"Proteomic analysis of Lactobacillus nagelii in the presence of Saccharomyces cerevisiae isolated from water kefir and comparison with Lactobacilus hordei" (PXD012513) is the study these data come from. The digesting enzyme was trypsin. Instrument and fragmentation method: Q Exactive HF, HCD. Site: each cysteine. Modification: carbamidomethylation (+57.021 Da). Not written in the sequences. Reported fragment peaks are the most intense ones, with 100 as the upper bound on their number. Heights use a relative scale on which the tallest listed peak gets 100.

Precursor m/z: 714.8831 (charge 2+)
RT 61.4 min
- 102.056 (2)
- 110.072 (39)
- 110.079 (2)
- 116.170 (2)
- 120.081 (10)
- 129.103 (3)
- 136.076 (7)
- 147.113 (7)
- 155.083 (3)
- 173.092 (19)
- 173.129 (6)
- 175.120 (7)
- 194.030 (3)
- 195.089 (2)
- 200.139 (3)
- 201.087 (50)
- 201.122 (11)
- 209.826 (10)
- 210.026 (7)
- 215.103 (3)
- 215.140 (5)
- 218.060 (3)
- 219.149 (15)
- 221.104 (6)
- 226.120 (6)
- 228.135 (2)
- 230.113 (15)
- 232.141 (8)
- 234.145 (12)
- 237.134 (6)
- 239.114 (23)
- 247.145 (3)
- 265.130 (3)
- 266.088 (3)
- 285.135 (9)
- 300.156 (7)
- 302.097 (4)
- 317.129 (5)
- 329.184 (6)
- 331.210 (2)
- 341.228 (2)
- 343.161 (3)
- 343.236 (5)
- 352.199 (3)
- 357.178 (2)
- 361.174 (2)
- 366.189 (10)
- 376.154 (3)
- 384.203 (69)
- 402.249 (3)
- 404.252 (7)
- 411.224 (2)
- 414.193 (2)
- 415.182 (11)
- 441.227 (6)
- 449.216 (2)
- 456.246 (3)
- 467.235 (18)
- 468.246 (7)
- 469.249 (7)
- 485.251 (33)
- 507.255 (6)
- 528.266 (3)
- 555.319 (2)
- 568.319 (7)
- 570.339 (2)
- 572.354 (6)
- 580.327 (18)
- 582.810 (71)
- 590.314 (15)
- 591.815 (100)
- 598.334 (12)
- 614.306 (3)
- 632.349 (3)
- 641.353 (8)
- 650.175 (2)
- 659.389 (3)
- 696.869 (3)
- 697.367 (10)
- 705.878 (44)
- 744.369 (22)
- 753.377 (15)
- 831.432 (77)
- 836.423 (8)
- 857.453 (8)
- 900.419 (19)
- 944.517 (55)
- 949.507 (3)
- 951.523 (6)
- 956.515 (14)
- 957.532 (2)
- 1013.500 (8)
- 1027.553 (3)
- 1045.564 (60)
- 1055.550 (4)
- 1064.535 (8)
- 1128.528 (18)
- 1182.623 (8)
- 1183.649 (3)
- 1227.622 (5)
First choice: FVHTLN[Deamidated]GSGLAVGR, 0.95
Modifications: deamidation on N6
Chemical formula: C63H101N19O19
Mass error: -0.3 ppm
Cleavages seen: 11 of 13
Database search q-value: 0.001
Observed mass: 1427.752 Da
Annotation: 110.072 -> imm. H, 120.081 -> imm. F, 175.120 -> y1, 215.140 -> internal-TL, 219.149 -> a2, 221.104 -> internal-HT-18, 228.135 -> internal-AVG, 232.141 -> y2, 237.134 -> internal-VH, 239.114 -> internal-HT, 247.145 -> b2, 329.184 -> internal-SGLA, 331.210 -> y3, 352.199 -> internal-HTL, 366.189 -> b3-18, 384.203 -> b3, 402.249 -> y4, 467.235 -> b4-18, 485.251 -> b4, 555.319 -> y6-17, 570.339 -> a5, 572.354 -> y6, 580.327 -> b5-18, 582.810 -> y12-18^2, 590.314 -> b12-18^2, 591.815 -> y12^2, 598.334 -> b5, 632.349 -> y13-18^2, 641.353 -> y13^2, 659.389 -> y7, 705.878 -> p-18^2, 831.432 -> y9, 944.517 -> y10, 1027.553 -> y11-18, 1045.564 -> y11, 1182.623 -> y12